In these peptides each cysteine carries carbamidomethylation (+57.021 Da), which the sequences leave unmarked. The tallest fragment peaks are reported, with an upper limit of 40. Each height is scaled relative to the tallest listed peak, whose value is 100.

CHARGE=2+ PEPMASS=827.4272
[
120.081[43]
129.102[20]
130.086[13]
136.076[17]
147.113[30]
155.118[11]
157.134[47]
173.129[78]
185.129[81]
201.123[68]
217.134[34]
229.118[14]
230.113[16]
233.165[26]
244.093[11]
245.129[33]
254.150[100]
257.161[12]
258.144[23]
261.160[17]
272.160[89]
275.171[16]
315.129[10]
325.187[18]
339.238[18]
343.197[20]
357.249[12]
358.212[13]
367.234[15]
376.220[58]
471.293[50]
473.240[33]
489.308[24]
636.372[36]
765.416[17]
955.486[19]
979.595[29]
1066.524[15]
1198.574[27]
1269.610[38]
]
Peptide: LASIADQW(kyn)EFLTQK
Probability correct: 90%
Modified residues: oxidation to kynurenine on W8
Formula: C75H116N18O24
Precursor error: -0.7 ppm
Share of listed intensity explained: 84%
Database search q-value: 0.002
Stretches of unproven order: L1-A2, D6-Q7
Identified fragments:
- immonium F, 120.081
- y1-H2O, 129.102
- y1-NH3, 130.086
- y1, 147.113
- a2, 157.134
- internal-SI-CO, 173.129
- b2, 185.129
- internal-SI, 201.123
- internal-TQ, 230.113
- internal-FL-CO, 233.165
- internal-DQ, 244.093
- b3-H2O, 254.150
- y2-H2O, 257.161
- y2-NH3, 258.144
- internal-FL, 261.160
- b3, 272.160
- y2, 275.171
- internal-ADQ, 315.129
- internal-LTQ-H2O, 325.187
- internal-LTQ, 343.197
- y3-H2O, 358.212
- b4-H2O, 367.234
- y3, 376.220
- y4-H2O, 471.293
- y4, 489.308
- y5, 636.372
- y6, 765.416
- y7, 955.486
- y8-NH3, 1066.524
- y9, 1198.574
- y10, 1269.610

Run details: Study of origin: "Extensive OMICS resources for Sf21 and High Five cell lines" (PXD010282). The study's record names Spodoptera frugiperda and Trichoplusia ni. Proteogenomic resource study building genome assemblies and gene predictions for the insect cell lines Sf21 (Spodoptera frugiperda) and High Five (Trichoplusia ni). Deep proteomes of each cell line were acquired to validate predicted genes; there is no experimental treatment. Conditions of this sample: strain: Sf21; material: cells; extract: tryptic peptides, high pH reversed-phase prefractionated; method: MaxQuant Andromeda peak list, HCD FTMS. Proteins were digested with trypsin. These are deconvoluted peaks, so an ion of higher charge, the precursor included, can appear at its 1+ m/z.